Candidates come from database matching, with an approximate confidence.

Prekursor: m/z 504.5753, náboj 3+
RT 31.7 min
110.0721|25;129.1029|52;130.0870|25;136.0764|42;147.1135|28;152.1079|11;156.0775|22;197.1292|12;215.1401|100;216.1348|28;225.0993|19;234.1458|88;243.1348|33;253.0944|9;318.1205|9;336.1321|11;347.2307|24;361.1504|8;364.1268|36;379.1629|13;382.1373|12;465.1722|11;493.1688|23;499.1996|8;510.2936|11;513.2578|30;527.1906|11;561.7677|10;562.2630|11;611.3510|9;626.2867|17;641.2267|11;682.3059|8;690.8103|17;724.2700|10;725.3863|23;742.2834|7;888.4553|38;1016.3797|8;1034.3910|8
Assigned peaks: 110.0721: imm(H), 129.1029: y1-H2O, 130.0870: y1-NH3, 136.0764: imm(Y), 147.1135: y1, 215.1401: a2, 216.1348: y2-H2O, 225.0993: internal N[Deamidated]H-CO, 234.1458: y2, 243.1348: b2, 253.0944: internal N[Deamidated]H, 347.2307: y3, 361.1504: internal YNT-H2O, 364.1268: internal EN[Deamidated]H-H2O, 379.1629: internal YNT, 382.1373: internal EN[Deamidated]H, 510.2936: y4, 513.2578: y8^2+, 561.7677: y9-H2O^2+, 562.2630: y9-NH3^2+, 626.2867: y10-H2O^2+, 690.8103: y11-H2O^2+, 725.3863: y6, 888.4553: y7
Match: LEEN[Deamidated]HYNTYISK
Assignment confidence: confident, 98%
Also possible: nothing close
Mods: deamidation on N4
Elemental formula: C67H98N16O24
Calculated mass: 1510.6940 Da
Cleavages seen: 8 of 11
Protein match: Fibroblast growth factor 1 (FGF1, P05230)
Organism: Homo sapiens
Measured neutral mass: 1510.704 Da

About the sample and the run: This sample is of Homo sapiens origin. The enzyme used for digestion was trypsin. Note that fragmentation was by HCD.